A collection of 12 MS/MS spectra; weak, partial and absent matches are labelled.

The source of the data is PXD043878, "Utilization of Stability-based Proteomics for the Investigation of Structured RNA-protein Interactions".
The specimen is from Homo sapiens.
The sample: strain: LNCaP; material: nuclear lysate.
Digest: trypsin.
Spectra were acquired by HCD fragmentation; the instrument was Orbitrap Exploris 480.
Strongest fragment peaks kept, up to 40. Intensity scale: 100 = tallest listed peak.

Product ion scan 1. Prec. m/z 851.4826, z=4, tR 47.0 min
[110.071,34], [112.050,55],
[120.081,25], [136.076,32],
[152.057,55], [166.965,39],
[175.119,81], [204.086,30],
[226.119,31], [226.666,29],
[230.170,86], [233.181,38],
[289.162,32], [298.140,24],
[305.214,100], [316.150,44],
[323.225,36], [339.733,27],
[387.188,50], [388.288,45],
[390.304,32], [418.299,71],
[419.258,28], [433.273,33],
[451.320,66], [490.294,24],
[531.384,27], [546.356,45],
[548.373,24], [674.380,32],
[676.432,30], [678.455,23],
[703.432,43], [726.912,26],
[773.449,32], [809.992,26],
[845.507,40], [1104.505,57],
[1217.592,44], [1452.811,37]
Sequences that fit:
#1 [+304.2071]-LIGDAAK[+304.2071]NQVAM[+15.9949]NPTNTVFDAK[+304.2071]R (very likely, 90%)
Identified fragments: {"120.08": "imm. F", "175.12": "y1", "305.21": "cleaved tag", "339.73": "y3++", "390.30": "a1", "418.30": "b1", "531.38": "b2", "678.46": "y3", "703.43": "b4", "726.91": "y10++", "809.99": "b10++", "845.51": "b6", "1452.81": "y10"}

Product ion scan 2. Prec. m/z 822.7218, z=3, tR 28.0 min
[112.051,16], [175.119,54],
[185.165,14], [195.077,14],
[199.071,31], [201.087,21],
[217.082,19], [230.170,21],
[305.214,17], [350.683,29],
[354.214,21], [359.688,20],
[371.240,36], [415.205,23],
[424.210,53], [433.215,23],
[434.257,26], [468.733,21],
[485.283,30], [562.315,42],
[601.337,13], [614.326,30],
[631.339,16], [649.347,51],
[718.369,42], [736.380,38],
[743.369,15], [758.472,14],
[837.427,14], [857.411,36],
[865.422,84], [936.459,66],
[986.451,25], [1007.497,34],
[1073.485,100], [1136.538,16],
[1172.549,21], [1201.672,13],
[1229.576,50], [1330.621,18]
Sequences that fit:
#1 [+304.2071]-EQSSEAAETGVSENEENPVR (near certain, 99%)
Identified fragments: {"175.12": "y1", "199.07": "internal SE-H2O", "201.09": "internal EA", "217.08": "internal SE", "305.21": "cleaved tag", "354.21": "y3-NH3", "371.24": "y3", "434.26": "b1", "485.28": "y4", "562.32": "b2", "614.33": "y5", "631.34": "b3-H2O", "649.35": "b3", "718.37": "b4-H2O", "736.38": "b4", "743.37": "y6", "837.43": "a5", "857.41": "y7", "865.42": "b5", "936.46": "b6", "986.45": "y8", "1007.50": "b7", "1073.49": "y9", "1136.54": "b8", "1172.55": "y10", "1229.58": "y11", "1330.62": "y12"}

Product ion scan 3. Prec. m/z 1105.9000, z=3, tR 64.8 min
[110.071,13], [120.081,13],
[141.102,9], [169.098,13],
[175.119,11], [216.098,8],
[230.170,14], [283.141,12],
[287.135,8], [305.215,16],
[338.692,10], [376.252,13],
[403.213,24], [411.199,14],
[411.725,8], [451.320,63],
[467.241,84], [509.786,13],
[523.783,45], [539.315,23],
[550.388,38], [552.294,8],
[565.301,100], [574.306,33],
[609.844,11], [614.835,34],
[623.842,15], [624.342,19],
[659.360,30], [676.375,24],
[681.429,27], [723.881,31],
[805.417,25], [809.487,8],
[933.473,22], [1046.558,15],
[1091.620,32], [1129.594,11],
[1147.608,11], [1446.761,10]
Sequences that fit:
#1 [+304.2071]-AYHEQLTVAEITNACFEPANQMVK[+304.2071] (near certain, 99%)
Identified fragments: {"110.07": "imm. H", "120.08": "imm. F", "141.10": "internal PA-CO", "169.10": "internal PA", "216.10": "internal TN", "283.14": "internal PAN", "287.14": "internal TNA", "305.22": "cleaved tag", "338.69": "b3++", "376.25": "b1", "403.21": "b4++", "411.20": "internal PANQ", "451.32": "y1", "467.24": "b5++", "523.78": "b6++", "539.32": "b2", "550.39": "y2", "565.30": "b7-H2O++", "574.31": "b7++", "614.84": "b8-H2O++", "623.84": "b8++", "624.34": "b8++ 13C", "659.36": "b9++", "676.38": "b3", "681.43": "y3", "723.88": "b10++", "805.42": "b4", "809.49": "y4", "933.47": "b5", "1046.56": "b6", "1091.62": "y7", "1129.59": "b7-H2O", "1147.61": "b7", "1446.76": "b10"}

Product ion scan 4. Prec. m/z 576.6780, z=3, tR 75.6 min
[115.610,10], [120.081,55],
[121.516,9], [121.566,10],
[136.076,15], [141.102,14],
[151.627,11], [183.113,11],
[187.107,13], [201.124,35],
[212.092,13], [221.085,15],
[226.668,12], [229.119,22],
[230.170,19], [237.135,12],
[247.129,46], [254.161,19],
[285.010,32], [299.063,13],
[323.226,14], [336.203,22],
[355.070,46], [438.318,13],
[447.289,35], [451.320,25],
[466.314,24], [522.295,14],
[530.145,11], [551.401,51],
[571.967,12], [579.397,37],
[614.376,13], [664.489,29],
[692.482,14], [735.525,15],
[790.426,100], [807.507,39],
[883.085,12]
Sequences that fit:
#1 [+304.2071]-AAVEDPRVLLLDL (very likely, 90%)
Identified fragments: {"229.12": "y2-H2O", "247.13": "y2", "447.29": "b2", "466.31": "internal PRVL", "522.30": "b7++", "579.40": "internal PRVLL", "692.48": "internal PRVLLL", "790.43": "b5"}

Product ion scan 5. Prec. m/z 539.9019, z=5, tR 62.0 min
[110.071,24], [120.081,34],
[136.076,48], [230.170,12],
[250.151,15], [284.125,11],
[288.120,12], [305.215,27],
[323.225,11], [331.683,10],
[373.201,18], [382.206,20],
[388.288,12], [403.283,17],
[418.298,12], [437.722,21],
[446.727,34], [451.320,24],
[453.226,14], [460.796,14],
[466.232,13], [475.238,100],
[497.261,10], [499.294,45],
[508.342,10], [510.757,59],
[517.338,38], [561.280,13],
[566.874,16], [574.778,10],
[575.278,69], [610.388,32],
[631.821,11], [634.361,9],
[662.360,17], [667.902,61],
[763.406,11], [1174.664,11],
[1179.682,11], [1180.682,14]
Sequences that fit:
#1 [+304.2071]-GHYTEGAELVDSVLDVVRK[+304.2071] (near certain, 99%)
Identified fragments: {"110.07": "imm. H", "136.08": "imm. Y", "250.15": "b2++", "288.12": "internal TEG", "305.22": "cleaved tag", "331.68": "b3++", "373.20": "b4-H2O++", "382.21": "b4++", "403.28": "y4++", "437.72": "b5-H2O++", "446.73": "b5++", "451.32": "y1", "460.80": "y5++", "466.23": "b6-H2O++", "475.24": "b6++", "499.29": "b2", "510.76": "b7++", "517.34": "y6++", "566.87": "y7++", "575.28": "b8++", "610.39": "y8++", "631.82": "b9++", "634.36": "a3", "662.36": "b3", "667.90": "y9++", "763.41": "b4"}

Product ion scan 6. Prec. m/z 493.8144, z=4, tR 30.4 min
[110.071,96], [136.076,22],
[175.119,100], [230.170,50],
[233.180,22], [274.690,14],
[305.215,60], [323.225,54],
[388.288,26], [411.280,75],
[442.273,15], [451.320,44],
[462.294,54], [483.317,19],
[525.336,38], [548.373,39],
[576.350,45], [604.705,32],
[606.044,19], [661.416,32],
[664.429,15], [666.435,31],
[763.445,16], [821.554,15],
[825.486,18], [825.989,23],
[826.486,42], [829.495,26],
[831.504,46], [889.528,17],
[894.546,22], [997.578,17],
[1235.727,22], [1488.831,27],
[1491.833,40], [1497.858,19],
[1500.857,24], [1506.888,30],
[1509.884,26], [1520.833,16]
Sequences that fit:
#1 [+304.2071]-K[+304.2071]ADIDLTK[+304.2071]R (near certain, 99%)
Identified fragments: {"175.12": "y1", "305.22": "cleaved tag", "411.28": "y4++", "462.29": "b3++", "525.34": "y6++", "576.35": "b5++", "821.55": "y4", "1235.73": "y8"}

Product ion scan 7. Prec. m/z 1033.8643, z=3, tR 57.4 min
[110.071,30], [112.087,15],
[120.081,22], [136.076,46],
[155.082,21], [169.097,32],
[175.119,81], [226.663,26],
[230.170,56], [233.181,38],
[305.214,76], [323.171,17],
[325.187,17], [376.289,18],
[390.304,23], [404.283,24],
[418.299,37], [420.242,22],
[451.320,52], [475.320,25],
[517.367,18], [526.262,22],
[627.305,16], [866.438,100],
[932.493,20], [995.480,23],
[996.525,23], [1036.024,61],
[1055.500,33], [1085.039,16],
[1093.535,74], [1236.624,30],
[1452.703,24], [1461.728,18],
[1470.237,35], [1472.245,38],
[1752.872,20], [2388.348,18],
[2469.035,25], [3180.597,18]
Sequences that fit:
#1 [+304.2071]-LGPGGLDDRYSLVSEQLEPAATSTYR (very likely, 90%)
Identified fragments: {"112.09": "imm. R-NH3", "136.08": "imm. Y", "155.08": "internal GP", "169.10": "internal PA", "175.12": "y1", "305.21": "cleaved tag", "325.19": "internal PGGL", "390.30": "a1", "418.30": "b1", "475.32": "b2", "526.26": "y4", "627.31": "y5", "866.44": "y8", "932.49": "b15++", "995.48": "y9", "996.53": "b16++", "1036.02": "y18++", "1093.54": "y19++", "1236.62": "y11", "1452.70": "y13"}

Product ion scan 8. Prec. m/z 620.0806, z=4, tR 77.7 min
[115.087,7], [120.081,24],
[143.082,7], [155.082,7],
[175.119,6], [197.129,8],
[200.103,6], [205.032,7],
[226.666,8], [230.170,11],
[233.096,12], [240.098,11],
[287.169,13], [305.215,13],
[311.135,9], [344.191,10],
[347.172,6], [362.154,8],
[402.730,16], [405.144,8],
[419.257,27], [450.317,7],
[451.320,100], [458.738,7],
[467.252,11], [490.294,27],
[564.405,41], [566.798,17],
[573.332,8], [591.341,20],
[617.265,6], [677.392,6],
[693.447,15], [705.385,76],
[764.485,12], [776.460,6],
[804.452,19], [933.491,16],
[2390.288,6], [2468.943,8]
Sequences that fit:
#1 [+304.2071]-NATNVEQAFMTMAAEIK[+304.2071] (near certain, 99%)
Identified fragments: {"115.09": "internal AA-CO", "120.08": "imm. F", "143.08": "internal AA", "200.10": "internal QA", "233.10": "internal MT", "305.22": "cleaved tag", "347.17": "internal QAF", "419.26": "b1", "451.32": "y1", "490.29": "b2", "564.41": "y2", "573.33": "b3-H2O", "591.34": "b3", "677.39": "a4", "693.45": "y3", "705.39": "b4", "764.49": "y4", "776.46": "a5", "804.45": "b5", "933.49": "b6"}

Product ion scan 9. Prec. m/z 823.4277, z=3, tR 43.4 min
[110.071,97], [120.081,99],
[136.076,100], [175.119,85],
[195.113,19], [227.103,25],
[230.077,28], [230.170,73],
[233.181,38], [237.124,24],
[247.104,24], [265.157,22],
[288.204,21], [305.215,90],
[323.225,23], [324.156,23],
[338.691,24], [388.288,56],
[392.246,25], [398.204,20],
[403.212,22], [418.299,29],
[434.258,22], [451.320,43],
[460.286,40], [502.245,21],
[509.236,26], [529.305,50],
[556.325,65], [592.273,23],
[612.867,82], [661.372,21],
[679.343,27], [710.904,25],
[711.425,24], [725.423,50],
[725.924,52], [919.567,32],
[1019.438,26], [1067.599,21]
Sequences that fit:
#1 [+304.2071]-ENMK[+304.2071]LPQPPEGQTYNN (very likely, 90%)
Identified fragments: {"136.08": "imm. Y", "230.08": "y2-NH3", "247.10": "y2", "305.22": "cleaved tag", "324.16": "internal PPE", "434.26": "b1", "509.24": "internal PPEGQ", "556.33": "b4++", "612.87": "b5++", "679.34": "b3", "725.42": "b7++", "725.92": "b7++ 13C", "1019.44": "y9"}

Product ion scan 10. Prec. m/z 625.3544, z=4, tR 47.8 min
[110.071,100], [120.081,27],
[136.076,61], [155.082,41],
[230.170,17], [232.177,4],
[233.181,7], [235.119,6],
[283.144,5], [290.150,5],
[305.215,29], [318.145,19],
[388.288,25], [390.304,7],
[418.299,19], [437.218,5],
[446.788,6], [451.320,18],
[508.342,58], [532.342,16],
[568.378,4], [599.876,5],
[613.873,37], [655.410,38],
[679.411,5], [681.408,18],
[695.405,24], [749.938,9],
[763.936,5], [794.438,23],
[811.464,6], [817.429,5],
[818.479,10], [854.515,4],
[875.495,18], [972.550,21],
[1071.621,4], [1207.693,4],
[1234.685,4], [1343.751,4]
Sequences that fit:
#1 [+304.2071]-INFDK[+304.2071]YHPGYFGK[+304.2071] (near certain, 99%)
Identified fragments: {"110.07": "imm. H", "120.08": "imm. F", "136.08": "imm. Y", "155.08": "internal PG", "235.12": "internal HP", "305.22": "cleaved tag", "318.15": "internal PGY", "390.30": "a1", "418.30": "b1", "451.32": "y1", "508.34": "y2", "532.34": "b2", "613.87": "b5++", "655.41": "y3", "679.41": "b3", "695.41": "b6++", "763.94": "b7++", "794.44": "b4", "818.48": "y4", "875.50": "y5", "972.55": "y6"}

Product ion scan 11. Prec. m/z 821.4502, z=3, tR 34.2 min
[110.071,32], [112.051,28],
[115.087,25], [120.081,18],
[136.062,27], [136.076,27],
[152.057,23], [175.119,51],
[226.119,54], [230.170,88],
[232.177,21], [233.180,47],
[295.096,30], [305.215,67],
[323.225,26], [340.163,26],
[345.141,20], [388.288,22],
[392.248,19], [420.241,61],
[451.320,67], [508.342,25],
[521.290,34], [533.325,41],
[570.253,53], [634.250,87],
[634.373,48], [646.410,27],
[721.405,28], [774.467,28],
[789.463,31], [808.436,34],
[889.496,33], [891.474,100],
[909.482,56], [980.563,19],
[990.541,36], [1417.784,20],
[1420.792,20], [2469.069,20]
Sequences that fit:
#1 [+304.2071]-DLIQDQNM[+15.9949]DEK[+304.2071]GK[+304.2071] (near certain, 99%)
Identified fragments: {"305.22": "cleaved tag", "392.25": "a1", "420.24": "b1", "451.32": "y1", "508.34": "y2", "533.33": "b2", "646.41": "b3", "774.47": "b4", "889.50": "b5"}

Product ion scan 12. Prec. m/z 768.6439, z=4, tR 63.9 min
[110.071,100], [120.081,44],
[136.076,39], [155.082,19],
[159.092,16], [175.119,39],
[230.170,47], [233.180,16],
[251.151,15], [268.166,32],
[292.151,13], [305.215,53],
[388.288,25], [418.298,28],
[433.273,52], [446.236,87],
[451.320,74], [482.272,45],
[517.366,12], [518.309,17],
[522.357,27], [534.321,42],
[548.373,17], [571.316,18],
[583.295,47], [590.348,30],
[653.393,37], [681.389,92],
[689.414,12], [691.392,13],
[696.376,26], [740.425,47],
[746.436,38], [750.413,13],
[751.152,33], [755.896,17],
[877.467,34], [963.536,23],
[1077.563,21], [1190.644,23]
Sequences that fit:
#1 [+304.2071]-VTGEADVEFATHEEAVAAMSK[+304.2071]DR (toss-up, 60%)
Identified fragments: {"110.07": "imm. H", "120.08": "imm. F", "175.12": "y1", "305.22": "cleaved tag", "691.39": "b4", "755.90": "y11++", "877.47": "b6"}